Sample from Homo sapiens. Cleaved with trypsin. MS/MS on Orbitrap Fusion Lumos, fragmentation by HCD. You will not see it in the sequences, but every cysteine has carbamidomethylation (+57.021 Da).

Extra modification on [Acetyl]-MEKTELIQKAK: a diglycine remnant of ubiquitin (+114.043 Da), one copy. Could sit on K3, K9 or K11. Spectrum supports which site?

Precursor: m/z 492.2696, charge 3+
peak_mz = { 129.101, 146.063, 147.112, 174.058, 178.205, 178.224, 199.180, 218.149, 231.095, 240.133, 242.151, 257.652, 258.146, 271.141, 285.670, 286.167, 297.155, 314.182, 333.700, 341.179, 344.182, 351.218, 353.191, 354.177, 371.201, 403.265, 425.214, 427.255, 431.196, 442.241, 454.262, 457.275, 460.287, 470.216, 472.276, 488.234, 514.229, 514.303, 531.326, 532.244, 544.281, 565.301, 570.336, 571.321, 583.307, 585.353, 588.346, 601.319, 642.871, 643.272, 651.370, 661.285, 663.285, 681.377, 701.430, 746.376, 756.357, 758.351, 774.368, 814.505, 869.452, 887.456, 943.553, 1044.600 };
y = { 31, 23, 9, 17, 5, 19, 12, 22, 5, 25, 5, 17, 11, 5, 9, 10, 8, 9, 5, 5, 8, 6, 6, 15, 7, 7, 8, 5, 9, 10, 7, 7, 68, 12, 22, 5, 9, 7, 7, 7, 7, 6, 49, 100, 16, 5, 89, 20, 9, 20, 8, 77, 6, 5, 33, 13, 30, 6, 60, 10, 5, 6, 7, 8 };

The modification is assigned to K9: [Acetyl]-MEKTELIQK[GG]AK. Localization to K9 is in line with y1 at 147.112 and y2 at 218.149; localization to K11 is not. y3 at 460.287, y4 at 588.346 and b5 at 661.285 can be matched with the modification on K9, but not with it on K3.

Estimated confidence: 0.99
Assignments: 129.101 (y1-H2O), 146.063 (a1), 147.112 (y1), 174.058 (b1), 218.149 (y2), 231.095 (int(TE)), 240.133 (int(EK-H2O)), 242.151 (int(IQ)), 258.146 (int(EK)), 286.167 (y4-NH3²⁺), 314.182 (int(K[GG]A)), 344.182 (int(TEL)), 351.218 (y5²⁺), 371.201 (int(QK[GG])), 431.196 (b3), 442.241 (int(QK[GG]A)), 460.287 (y3), 472.276 (y7²⁺), 488.234 (int(EKTE)), 514.229 (b4-H2O), 532.244 (b4), 570.336 (y4-H2O), 571.321 (y4-NH3), 588.346 (y4), 643.272 (b5-H2O), 651.370 (y10²⁺), 661.285 (b5), 701.430 (y5), 746.376 (a6), 756.357 (b6-H2O), 774.368 (b6), 814.505 (y6), 887.456 (b7), 943.553 (y7), 1044.600 (y8)